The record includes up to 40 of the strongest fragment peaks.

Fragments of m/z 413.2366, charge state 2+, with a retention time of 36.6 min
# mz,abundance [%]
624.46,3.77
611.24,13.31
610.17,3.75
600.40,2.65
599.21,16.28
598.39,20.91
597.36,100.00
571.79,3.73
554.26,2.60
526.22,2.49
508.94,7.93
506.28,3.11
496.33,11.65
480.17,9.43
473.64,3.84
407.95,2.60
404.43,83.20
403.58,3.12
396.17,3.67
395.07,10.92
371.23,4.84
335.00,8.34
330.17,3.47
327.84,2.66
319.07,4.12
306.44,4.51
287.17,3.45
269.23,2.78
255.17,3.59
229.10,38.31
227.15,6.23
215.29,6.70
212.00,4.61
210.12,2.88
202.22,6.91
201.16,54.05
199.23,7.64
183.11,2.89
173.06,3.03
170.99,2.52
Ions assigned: none
Best hit: unidentified

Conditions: The sample was taken from Mus musculus. The sample: treatment: pulsed SILAC heavy lysine diet. The peptides come from proteins digested with trypsin. Fragmentation: CID. Fragment m/z values are accurate only to about 0.5.